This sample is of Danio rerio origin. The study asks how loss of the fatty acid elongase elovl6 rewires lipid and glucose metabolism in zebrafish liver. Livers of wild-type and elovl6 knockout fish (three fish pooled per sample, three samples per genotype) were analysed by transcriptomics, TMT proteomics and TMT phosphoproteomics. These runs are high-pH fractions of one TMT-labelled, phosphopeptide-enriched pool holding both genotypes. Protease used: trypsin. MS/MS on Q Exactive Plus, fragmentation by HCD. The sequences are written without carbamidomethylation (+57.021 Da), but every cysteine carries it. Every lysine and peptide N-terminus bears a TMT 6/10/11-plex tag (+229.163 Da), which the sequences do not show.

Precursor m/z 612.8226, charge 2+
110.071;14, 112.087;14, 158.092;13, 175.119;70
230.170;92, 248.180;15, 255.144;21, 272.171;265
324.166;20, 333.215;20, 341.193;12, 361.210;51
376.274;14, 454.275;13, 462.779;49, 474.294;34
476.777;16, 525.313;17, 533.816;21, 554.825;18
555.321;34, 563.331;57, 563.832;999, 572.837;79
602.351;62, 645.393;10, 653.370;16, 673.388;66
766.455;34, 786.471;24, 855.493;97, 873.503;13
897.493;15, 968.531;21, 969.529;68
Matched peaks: y1 = 175.119, y2 = 272.171, b1 = 361.210, b2 = 474.294, b3 = 602.351, b4 = 673.388, b5 = 786.471, y1-NH3 = 158.092, y2-NH3 = 255.144, y3-H3PO4 = 341.193, y4-H3PO4 = 454.275, y5-H3PO4 = 525.313, y6-H3PO4 = 653.370, y7-H3PO4 = 766.455, b6-H3PO4 = 855.493, a1 = 333.215, a4 = 645.393, p-H3PO4 2+ = 563.832, immonium R-NH3 = 112.087, tag ion = 230.170
Likeliest peptide: MLQAIS[Phospho]PR
Probability: 99%
Modified residues: phosphorylation on S6
Theoretical neutral mass: 1223.6300 Da
Precursor error: +0.5 ppm
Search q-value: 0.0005
Neutral mass: 1223.631 Da